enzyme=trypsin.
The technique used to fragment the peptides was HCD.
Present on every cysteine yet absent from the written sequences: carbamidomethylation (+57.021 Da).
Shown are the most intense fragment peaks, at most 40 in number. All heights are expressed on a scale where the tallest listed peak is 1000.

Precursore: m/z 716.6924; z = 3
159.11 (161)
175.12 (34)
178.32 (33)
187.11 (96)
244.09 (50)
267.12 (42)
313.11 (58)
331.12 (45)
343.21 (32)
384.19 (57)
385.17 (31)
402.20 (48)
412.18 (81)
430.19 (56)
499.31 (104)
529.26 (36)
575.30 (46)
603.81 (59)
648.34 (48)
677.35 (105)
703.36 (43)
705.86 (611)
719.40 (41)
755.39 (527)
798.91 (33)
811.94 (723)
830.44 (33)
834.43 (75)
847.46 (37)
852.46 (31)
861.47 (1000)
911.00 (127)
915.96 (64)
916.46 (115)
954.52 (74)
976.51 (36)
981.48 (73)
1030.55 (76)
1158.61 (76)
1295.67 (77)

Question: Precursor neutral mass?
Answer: By the relation M = (m/z − 1.00728) × 3, M is 2147.055 Da.

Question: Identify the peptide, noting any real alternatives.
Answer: SVMYAMAVHQLSDELVQAR (99%)

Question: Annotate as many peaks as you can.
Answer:
| m/z | ion |
|---|---|
| 175.12 | y1 |
| 830.44 | y7 |
| 1030.55 | y9 |
| 1158.61 | y10 |
| 1295.67 | y11 |
| 648.34 | y11++ |
| 798.91 | y14++ |
| 834.43 | y15++ |
| 915.96 | y16++ |
| 981.48 | y17++ |
| 187.11 | b2 |
| 159.11 | a2 |
| 916.46 | y16++ 13C |

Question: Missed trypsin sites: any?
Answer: No missed cleavages.

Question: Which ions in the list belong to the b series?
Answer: b2.

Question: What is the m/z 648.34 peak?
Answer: At m/z 648.34: y11++, corresponding to the last 11 residues (HQLSDELVQAR), charge 2+.